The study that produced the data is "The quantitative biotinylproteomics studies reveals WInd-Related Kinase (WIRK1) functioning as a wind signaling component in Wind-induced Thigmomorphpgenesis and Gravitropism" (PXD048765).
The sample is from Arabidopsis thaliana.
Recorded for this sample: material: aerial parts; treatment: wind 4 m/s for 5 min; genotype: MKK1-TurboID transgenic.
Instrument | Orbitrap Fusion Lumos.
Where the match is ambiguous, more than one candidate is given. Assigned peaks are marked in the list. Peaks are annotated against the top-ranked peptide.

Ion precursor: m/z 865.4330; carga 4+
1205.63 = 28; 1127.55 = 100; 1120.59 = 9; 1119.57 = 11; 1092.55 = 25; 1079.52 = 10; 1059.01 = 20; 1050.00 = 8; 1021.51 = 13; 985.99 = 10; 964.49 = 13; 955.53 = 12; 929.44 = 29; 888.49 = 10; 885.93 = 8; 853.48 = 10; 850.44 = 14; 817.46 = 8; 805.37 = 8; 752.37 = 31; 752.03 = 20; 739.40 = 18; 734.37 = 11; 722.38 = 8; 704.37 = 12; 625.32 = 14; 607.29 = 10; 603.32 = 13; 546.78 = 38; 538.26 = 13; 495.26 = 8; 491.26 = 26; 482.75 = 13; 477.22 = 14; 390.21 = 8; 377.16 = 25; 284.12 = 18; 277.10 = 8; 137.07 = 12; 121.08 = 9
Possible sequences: unidentified
Neutral mass: 3457.703 Da